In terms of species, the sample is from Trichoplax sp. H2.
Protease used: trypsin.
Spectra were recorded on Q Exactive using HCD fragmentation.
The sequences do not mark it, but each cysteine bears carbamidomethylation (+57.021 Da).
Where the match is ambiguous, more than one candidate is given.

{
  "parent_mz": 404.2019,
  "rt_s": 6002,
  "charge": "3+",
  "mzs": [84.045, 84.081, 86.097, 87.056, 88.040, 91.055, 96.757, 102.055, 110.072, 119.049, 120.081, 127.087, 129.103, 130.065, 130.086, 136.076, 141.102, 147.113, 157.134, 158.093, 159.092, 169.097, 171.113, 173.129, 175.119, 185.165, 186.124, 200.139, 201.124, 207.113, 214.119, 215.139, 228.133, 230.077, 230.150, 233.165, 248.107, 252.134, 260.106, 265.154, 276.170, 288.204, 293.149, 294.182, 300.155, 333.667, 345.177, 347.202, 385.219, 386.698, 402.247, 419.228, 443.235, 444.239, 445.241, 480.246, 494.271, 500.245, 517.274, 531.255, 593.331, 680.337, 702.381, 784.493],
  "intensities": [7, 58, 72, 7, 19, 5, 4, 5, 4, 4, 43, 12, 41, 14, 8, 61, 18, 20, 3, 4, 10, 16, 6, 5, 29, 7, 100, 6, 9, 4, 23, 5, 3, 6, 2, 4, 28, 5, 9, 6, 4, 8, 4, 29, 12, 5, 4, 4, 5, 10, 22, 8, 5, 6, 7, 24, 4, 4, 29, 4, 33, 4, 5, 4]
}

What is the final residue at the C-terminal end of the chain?
The residue is arginine (R).

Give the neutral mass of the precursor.
1209.584 Da. Working: subtract the proton mass 1.00728 from the m/z, then multiply by 3.

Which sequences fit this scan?
- KTDWYDNIR	0.99

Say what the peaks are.
84.081 immonium K-NH3, 86.097 immonium L/I, 87.056 immonium N, 88.040 immonium D, 136.076 immonium Y, 158.093 y1-NH3, 159.092 immonium W, 175.119 y1, 230.150 b2, 288.204 y2, 345.177 b3, 385.219 y3-NH3, 402.247 y3, 500.245 y4-NH3, 517.274 y4, 531.255 b4, 680.337 y5